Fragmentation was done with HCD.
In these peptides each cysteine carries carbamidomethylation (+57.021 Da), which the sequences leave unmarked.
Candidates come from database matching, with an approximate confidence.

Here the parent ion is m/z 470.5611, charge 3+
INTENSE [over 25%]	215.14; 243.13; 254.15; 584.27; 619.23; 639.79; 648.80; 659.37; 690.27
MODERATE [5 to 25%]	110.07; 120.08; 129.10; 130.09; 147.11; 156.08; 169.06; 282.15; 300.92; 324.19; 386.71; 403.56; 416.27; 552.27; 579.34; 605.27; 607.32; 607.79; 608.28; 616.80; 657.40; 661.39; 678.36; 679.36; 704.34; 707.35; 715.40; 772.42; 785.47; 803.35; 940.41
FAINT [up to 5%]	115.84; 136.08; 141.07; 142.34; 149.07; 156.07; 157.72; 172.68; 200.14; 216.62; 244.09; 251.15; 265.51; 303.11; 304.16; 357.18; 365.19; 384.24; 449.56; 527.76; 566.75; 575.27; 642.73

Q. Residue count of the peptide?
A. 12 residues.

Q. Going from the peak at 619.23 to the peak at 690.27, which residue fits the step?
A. Observed 71.04, residue mass 71.04, matched to alanine (A).

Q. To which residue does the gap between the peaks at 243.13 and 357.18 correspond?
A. Subtraction gives 114.05, which matches the residue mass of asparagine (N) (114.04).

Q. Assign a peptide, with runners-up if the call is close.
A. LENIHLAGQMM(+15.99)H, probability 95%; alternatively LENIHLAGQM(+15.99)MH, probability 5%

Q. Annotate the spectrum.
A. 156.08 is y1, 303.11 is y2, 619.23 is y5, 690.27 is y6, 803.35 is y7, 940.41 is y8, 584.27 is y10^2+, 648.80 is y11^2+, 243.13 is b2, 357.18 is b3, 607.32 is b5, 304.16 is b5^2+, 552.27 is y10-CH4SO^2+, 616.80 is y11-CH4SO^2+, 639.79 is y11-H2O^2+, 215.14 is a2, 244.09 is internal-EN, 251.15 is internal-IH, 365.19 is internal-NIH, 110.07 is immonium H

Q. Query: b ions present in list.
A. b2, b3 and b5.